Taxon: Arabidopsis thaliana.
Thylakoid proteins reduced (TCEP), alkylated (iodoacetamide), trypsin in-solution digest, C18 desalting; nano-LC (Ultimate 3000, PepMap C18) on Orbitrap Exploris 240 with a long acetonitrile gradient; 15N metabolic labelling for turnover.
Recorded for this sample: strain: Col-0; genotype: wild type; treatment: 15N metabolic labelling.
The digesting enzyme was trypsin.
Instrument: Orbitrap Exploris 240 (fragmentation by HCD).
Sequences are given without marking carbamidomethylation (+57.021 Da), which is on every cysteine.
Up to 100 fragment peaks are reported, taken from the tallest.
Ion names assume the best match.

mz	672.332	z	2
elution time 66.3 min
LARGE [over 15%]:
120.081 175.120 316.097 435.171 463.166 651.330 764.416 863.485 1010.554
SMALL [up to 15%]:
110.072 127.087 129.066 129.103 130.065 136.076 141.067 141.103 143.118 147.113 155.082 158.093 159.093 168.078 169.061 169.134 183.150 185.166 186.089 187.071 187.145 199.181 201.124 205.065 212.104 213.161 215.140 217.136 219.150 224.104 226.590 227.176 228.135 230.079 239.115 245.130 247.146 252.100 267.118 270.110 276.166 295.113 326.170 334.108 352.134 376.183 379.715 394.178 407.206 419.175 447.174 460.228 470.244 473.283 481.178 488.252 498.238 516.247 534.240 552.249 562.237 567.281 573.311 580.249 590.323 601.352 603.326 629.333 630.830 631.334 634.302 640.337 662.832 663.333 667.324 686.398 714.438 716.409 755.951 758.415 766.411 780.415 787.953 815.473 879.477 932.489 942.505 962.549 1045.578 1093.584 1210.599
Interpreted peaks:
175.120 y1 +R
276.166 y2 +T
407.206 y3 +M
651.330 y5 +PF
326.170 y5(2+)
764.416 y6 +I
863.485 y7 +V
1010.554 y8 +F
187.071 b2 +Q(deam)G
334.108 b3 +M(ox)
481.178 b4 +F
580.249 b5 +V
158.093 y1-NH3
634.302 y5-NH3
1093.584 y9-CH4SO
169.061 b2-H2O
270.110 b3-CH4SO
316.097 b3-H2O
463.166 b4-H2O
516.247 b5-CH4SO
562.237 b5-H2O
629.333 b6-CH4SO
552.249 a5
663.333 p-H2O(2+)
185.166 VI-CO internal
205.065 GM(ox) internal
213.161 VI internal
217.136 PF-CO internal
219.150 FV-CO internal
245.130 PF internal
247.146 FV internal
267.118 M(ox)F-CO internal
295.113 M(ox)F internal
352.134 GM(ox)F internal
120.081 imm(F)
Candidate: Q(deam)GM(ox)FVIPFMTR (high, 99%)
Chemical formula: C61H94N14O16S2
Bond coverage: 8 of 10
Species: Arabidopsis thaliana
Precursor neutral mass: 1342.649 Da
Order taken from the database: Q1-G2, P7-F8